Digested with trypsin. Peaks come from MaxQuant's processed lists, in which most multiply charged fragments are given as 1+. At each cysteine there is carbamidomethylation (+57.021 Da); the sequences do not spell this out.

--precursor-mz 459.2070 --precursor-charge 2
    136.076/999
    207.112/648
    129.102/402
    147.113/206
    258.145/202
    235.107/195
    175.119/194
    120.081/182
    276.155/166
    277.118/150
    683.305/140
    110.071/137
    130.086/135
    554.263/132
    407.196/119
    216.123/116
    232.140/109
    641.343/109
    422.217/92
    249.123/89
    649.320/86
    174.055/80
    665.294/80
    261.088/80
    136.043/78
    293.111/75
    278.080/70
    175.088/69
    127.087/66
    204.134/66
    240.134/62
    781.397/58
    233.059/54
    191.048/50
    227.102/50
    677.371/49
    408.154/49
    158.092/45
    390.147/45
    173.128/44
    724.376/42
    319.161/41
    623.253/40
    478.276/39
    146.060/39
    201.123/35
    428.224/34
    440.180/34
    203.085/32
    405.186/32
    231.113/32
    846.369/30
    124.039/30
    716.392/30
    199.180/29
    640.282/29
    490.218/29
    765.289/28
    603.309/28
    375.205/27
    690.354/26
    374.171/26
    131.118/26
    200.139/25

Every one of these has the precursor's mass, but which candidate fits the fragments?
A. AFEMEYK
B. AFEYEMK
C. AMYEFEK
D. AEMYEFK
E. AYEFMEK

Select E (AYEFMEK). Count the b and y ions that match: 2 for A, 3 for B, 4 for C, 2 for D and 7 for E.

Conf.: near certain, 99%
Explained peaks:
| m/z | ion |
|---|---|
| 147.11 | y1 |
| 276.16 | y2 |
| 407.20 | y3 |
| 554.26 | y4 |
| 683.31 | y5 |
| 846.37 | y6 |
| 235.11 | b2 |
| 129.10 | y1-18 |
| 130.09 | y1-17 |
| 258.15 | y2-18 |
| 665.29 | y5-18 |
| 207.11 | a2 |
| 249.12 | int. EF-28 |
| 261.09 | int. ME |
| 277.12 | int. EF |
| 293.11 | int. YE |
| 440.18 | int. YEF |
| 120.08 | imm(F) |
| 136.08 | imm(Y) |